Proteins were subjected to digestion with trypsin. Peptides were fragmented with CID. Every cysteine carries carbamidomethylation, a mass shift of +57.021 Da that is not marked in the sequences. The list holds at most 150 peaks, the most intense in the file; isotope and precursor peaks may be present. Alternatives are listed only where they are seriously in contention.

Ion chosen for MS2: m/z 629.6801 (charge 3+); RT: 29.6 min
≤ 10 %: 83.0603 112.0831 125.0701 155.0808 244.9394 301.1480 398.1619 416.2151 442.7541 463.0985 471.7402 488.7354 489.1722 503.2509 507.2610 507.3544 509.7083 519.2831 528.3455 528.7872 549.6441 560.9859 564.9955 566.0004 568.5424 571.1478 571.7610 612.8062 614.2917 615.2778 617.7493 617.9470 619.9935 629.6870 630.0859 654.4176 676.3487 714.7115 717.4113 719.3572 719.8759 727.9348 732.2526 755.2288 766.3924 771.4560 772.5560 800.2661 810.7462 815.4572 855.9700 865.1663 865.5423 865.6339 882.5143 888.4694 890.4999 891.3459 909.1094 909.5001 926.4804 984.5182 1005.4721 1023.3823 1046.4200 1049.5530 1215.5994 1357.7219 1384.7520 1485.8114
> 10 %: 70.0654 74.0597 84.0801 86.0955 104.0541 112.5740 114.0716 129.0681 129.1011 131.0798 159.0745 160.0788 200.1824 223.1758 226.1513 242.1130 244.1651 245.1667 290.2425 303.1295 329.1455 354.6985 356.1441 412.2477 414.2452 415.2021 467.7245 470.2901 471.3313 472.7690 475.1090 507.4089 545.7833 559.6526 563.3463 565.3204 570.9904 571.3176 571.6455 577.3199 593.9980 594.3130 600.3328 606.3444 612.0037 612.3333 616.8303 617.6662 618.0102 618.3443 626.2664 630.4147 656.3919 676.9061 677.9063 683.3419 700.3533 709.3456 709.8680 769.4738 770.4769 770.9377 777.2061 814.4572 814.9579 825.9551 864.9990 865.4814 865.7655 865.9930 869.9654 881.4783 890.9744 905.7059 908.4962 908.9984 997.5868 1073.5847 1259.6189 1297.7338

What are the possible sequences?
ASTSSTNLKDILADLIPK - 99%

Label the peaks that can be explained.
244.1651	y2+
159.0745	b2+
86.0955	imm. L/I
656.3919	y6+
131.0798	a2+
70.0654	imm. P
769.4738	y7+
997.5868	y9+
814.4572	y15++
908.9984	y17++ M+1
74.0597	y1++
700.3533	b14-H2O++
563.3463	y10++
676.9061	y12++
303.1295	STN internal
864.9990	y16++
242.1130	b3-H2O+
129.1011	y1-H2O+
160.0788	b2+ M+1
226.1513	y2-H2O+
908.4962	y17++
114.0716	y2-NH3++
470.2901	LKDI internal
329.1455	b4-H2O+
709.3456	b14++
770.9377	y14++
770.4769	y7+ M+1
245.1667	y2+ M+1
84.0801	imm. K-NH3
909.5001	y17++ M+2
503.2509	b10++
1005.4721	b10+
855.9700	y16-H2O++
865.5423	y8-NH3+

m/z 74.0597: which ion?
You are looking at y1++ at m/z 74.0597, which corresponds to the last residue (K), charge 2+.

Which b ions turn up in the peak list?
b2, b10 and b14.